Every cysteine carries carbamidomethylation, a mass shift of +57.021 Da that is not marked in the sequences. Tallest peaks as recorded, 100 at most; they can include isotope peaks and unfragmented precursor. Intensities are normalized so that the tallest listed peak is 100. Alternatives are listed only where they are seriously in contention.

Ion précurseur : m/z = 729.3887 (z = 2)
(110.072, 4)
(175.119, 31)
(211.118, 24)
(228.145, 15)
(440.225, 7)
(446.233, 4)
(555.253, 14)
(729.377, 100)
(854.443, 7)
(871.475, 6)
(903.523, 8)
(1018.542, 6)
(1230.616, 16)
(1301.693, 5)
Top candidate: ARPDDSVSLSALAR
Match confidence: 90%
Mods: none
Theoretical neutral mass: 1456.7634 Da
Explained intensity: 42%
Bond coverage: 4 of 13
Residues whose order the peaks leave open: A1-R2, P3-D4, S6-A13
Interpreted peaks: 175.119 y1, 903.523 y9, 1018.542 y10, 228.145 b2, 440.225 b4, 555.253 b5, 211.118 b2-NH3

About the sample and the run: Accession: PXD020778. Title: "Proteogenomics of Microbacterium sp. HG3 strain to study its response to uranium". Sample: Microbacterium sp. Sample conditions: strain: HG3. Enzymatic digestion was performed using trypsin. The peptides were measured on Q Exactive HF.